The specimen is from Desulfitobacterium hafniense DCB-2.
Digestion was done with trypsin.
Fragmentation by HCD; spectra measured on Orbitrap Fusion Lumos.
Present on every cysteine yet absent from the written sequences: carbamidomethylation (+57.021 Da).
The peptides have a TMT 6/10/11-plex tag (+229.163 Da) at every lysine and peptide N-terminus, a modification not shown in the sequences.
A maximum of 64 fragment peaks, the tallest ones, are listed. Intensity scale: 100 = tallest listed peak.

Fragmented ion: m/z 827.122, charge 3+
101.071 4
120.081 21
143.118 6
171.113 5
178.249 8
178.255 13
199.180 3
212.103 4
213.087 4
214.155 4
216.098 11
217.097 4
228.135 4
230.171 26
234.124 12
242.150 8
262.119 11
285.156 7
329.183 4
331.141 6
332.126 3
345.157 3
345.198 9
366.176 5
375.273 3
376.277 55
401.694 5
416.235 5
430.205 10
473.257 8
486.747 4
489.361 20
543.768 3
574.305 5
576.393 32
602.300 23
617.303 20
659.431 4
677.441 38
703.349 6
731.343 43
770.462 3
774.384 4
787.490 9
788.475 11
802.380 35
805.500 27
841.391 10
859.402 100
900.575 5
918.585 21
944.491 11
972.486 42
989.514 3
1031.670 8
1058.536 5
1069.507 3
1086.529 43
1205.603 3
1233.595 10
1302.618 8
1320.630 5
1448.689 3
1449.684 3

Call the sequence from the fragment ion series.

The neutral mass calculated from the precursor m/z 827.122 and charge 3+ is 2478.344 Da.

y-ion series, C-terminus onward, starting at 19.018 (water plus a proton):
y1 376.277: +357.259 = K(+229.16)
y2 489.361: +113.084 = L/I
y3 576.393: +87.032 = S
y4 677.441: +101.048 = T
y5 805.500: +128.059 = Q
y6 918.585: +113.085 = L/I
y7 1031.670: +113.085 = L/I
MH+ minus the last y ion: 1447.68 = an open gap

b series, N-terminal residue first, counted from a proton (1.007):
b1 345.198: +344.191 = D with the terminal +229.16
b2 416.235: +71.037 = A
b3 473.257: +57.022 = G
b4 602.300: +129.043 = E
b5 731.343: +129.043 = E
b6 802.380: +71.037 = A
b7 859.402: +57.022 = G
b8 972.486: +113.084 = L/I
b9 1086.529: +114.043 = N
b10 1233.595: +147.066 = F
b11 1320.630: +87.035 = S
b12 1448.689: +128.059 = Q

Result: DAGEEAGLNFSQLLQTSIK, 2478.337 Da (calculated). These steps cannot tell L from I.

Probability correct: 99%
Interpreted peaks:
m/z 376.277: y(1)
m/z 489.361: y(2)
m/z 576.393: y(3)
m/z 677.441: y(4)
m/z 805.500: y(5)
m/z 918.585: y(6)
m/z 1031.670: y(7)
m/z 345.198: b(1)
m/z 416.235: b(2)
m/z 473.257: b(3)
m/z 602.300: b(4)
m/z 731.343: b(5)
m/z 802.380: b(6)
m/z 859.402: b(7)
m/z 972.486: b(8)
m/z 1086.529: b(9)
m/z 1233.595: b(10)
m/z 1320.630: b(11)
m/z 1448.689: b(12)
m/z 659.431: y(4)-H2O
m/z 787.490: y(5)-H2O
m/z 788.475: y(5)-NH3
m/z 900.575: y(6)-H2O
m/z 841.391: b(7)-H2O
m/z 1069.507: b(9)-NH3
m/z 1302.618: b(11)-H2O
m/z 574.305: a(4)
m/z 703.349: a(5)
m/z 774.384: a(6)
m/z 944.491: a(8)
m/z 1058.536: a(9)
m/z 1205.603: a(10)
m/z 143.118: internal GL-CO
m/z 171.113: internal GL
m/z 214.155: internal QL-CO
m/z 216.098: internal SQ
m/z 228.135: internal LN
m/z 234.124: internal NF-CO
m/z 242.150: internal QL
m/z 262.119: internal NF
m/z 285.156: internal GLN
m/z 329.183: internal SQL
m/z 101.071: immonium Q
m/z 120.081: immonium F
m/z 230.171: cleaved tag
m/z 1449.684: b(12) isotope